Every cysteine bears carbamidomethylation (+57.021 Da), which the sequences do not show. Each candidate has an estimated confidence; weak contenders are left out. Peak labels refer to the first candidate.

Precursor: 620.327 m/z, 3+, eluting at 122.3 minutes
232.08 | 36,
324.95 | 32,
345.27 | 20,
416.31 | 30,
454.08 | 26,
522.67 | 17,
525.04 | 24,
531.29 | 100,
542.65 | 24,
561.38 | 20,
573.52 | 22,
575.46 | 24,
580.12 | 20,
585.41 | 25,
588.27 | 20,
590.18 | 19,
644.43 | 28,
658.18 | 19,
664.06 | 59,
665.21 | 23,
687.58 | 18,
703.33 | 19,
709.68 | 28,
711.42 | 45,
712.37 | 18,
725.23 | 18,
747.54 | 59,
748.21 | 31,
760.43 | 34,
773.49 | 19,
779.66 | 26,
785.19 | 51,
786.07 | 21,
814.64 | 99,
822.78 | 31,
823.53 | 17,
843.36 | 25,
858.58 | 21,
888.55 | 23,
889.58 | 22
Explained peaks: 232.08 y2+, 345.27 y3+, 416.31 y4+, 531.29 y5+, 644.43 y6+, 773.49 y7+, 888.55 y8+, 711.42 b7+, 858.58 b8+, 814.64 b15++, 712.37 b7+ isotope
Shortlist:
* NDSPAIIFIDELDAIGR	0.90
Modified residues: none | Backbone bonds with an ion: 9 of 16 | Protein: ATP-dependent zinc metalloprotease FtsH (ftsH, Q601M7) | Residues: 319-335 | Species: Mesomycoplasma hyopneumoniae | Observed mass: 1857.959 Da

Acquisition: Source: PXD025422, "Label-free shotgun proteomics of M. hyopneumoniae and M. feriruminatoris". The study covers Mesomycoplasma hyopneumoniae 232 and Mycoplasma feriruminatoris. Sample conditions: strain: 232; material: cells; medium: Hayflick medium without glucose with 0.5% sodium pyruvate; time: 48 h growth. Proteolytic enzyme: trypsin. Acquisition details: instrument LTQ Orbitrap Velos, fragmentation CID. Fragment tolerance: 0.5 m/z.